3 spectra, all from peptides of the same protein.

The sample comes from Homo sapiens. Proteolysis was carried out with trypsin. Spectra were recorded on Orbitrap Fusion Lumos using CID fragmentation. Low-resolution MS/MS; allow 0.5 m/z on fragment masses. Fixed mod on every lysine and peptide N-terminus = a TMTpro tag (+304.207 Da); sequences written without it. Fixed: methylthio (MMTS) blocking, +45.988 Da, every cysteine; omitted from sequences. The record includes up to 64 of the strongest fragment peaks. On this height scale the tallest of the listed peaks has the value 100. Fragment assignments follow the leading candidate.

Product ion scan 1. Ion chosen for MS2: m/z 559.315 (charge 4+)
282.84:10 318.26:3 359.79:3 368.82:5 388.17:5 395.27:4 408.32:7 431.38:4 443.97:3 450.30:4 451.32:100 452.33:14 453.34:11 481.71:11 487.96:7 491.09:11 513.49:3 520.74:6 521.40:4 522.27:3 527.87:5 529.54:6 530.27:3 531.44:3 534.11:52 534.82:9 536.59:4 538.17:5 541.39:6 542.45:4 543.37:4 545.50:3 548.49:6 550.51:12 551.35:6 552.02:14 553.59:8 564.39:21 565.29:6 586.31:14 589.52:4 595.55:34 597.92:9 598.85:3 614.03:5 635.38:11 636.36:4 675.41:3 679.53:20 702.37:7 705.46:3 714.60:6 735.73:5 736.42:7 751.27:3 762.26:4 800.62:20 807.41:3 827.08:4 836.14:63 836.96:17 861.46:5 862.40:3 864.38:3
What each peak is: y1 +K = 451.32 | y2 +L = 564.39 | y2²⁺ = 282.84 | b4 = 736.42 | b5 +A = 807.41 | b8²⁺ +IHH = 597.92 | b9²⁺ +Y = 679.53 | b10³⁺ +L = 491.09 | b12²⁺ +EA = 836.14 | b13³⁺ +L = 595.55 | y11³⁺ or b11³⁺ = 534.11 | y3 or b3 = 635.38 | y11²⁺ or b11²⁺ = 800.62 | y1 M+1 = 452.33 | y2 M+1 = 565.29
Best candidate: SENTAIHHYLEALK (prob. 99%)

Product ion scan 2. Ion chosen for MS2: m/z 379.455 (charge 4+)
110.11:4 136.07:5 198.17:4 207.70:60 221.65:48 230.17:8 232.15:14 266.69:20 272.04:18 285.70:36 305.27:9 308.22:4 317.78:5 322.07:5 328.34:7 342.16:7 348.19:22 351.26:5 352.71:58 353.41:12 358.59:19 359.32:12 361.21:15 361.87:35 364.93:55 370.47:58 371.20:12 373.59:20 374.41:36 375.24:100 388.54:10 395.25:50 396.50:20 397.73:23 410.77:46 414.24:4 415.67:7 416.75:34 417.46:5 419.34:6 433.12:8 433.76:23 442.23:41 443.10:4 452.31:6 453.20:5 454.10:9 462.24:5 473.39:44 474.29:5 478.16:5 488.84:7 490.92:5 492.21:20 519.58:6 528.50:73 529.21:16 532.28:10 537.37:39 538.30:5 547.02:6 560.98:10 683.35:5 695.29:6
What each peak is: y2 +GR = 232.15 | y3 +Y = 395.25 | y4 +H = 532.28 | y4²⁺ = 266.69 | y5 +Y = 695.29 | y5²⁺ = 348.19 | y6²⁺ +H = 416.75 | y7²⁺ +I = 473.39 | y8²⁺ +Q = 537.37 | y8³⁺ = 358.59 | b1 +H = 442.23 | b1²⁺ = 221.65 | b2²⁺ +Q = 285.70 | b3 +I = 683.35 | b4²⁺ +H = 410.77 | b5²⁺ +Y = 492.21 | b6²⁺ +H = 560.98 | b6³⁺ = 374.41 | a1 = 414.24 | precursor-H2O⁴⁺ = 375.24 | imm(H) = 110.11 | imm(Y) = 136.07 | b1 M+1 = 443.10
Best candidate: HQIHYHYGR (prob. 99%)

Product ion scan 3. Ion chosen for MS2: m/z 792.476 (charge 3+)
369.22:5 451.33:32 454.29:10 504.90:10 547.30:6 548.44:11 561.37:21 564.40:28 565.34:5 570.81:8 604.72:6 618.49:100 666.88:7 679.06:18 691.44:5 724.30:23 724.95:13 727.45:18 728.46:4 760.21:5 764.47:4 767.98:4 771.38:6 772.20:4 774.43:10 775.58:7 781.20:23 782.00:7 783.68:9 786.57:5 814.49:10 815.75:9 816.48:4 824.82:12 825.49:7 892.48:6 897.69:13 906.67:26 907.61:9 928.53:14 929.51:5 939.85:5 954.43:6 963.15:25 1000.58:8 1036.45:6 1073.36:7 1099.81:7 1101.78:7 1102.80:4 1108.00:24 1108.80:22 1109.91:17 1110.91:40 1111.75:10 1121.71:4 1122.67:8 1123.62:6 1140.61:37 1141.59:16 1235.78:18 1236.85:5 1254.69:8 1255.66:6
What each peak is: y1 +K = 451.33 | y2 +I = 564.40 | y3 +Y = 727.45 | y4 +S = 814.49 | y5 +N = 928.53 | y7 +PD = 1140.61 | y7²⁺ = 570.81 | y8 +N = 1254.69 | b1²⁺ +K = 369.22 | b3²⁺ +AV = 454.29 | b4²⁺ +T = 504.90 | b5 +L = 1121.71 | b5²⁺ = 561.37 | b6 +N = 1235.78 | b6²⁺ = 618.49 | b7²⁺ +P = 666.88 | b8²⁺ +D = 724.30 | b10²⁺ +NS = 824.82 | b11²⁺ +Y = 906.67 | b12²⁺ +I = 963.15 | b11-H2O²⁺ = 897.69 | y2 M+1 = 565.34 | y3 M+1 = 728.46 | y5 M+1 = 929.51 | y7 M+1 = 1141.59 | b6 M+1 = 1236.85 | y8 M+1 = 1255.66
Best candidate: KAVTLNPDNSYIK (prob. 99%)

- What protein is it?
  Interferon-induced protein with tetratricopeptide repeats 5 (IFIT5, Q13325).

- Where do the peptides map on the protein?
  KAVTLNPDNSYIK (206-218), HQIHYHYGR (376-384), SENTAIHHYLEALK (392-405).

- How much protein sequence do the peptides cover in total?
  They account for 36 of the protein's 482 residues (7%).